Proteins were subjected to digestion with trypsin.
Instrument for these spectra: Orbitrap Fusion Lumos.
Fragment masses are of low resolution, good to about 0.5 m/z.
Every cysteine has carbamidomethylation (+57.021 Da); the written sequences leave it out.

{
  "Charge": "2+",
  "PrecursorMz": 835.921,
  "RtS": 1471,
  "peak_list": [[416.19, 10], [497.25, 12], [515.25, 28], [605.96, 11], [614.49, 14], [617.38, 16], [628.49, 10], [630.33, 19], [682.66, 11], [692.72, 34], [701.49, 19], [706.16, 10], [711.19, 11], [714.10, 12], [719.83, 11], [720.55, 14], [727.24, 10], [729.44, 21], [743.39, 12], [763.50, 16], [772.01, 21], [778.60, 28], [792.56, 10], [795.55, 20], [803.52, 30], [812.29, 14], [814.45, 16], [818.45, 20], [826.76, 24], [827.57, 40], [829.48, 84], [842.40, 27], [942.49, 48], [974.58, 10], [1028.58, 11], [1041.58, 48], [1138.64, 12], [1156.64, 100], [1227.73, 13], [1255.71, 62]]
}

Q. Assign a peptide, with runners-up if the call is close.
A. DGDKVDVLPDREANK - very strong, 99%

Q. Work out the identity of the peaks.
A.
mz,ion
1156.64,y10
829.48,y7
1255.71,y11
942.49,y8
1041.58,y9
692.72,y12++
778.60,y14++
515.25,b5
842.40,b8
826.76,prec-H2O++
729.44,b7
630.33,b6
814.45,a8
617.38,y5
1138.64,y10-H2O
497.25,b5-H2O
605.96,b11++
416.19,b4
628.49,y11++

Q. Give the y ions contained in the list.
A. y5, y7, y8, y9, y10, y11, y12 and y14.

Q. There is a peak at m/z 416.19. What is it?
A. The peak at m/z 416.19 is b4: the first 4 residues (DGDK), charge 1+.

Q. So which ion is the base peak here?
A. The peak at m/z 1156.64 belongs to y10, i.e. the last 10 residues (DVLPDREANK), charge 1+.

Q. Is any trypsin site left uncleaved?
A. The peptide has 2, after K4 and R11.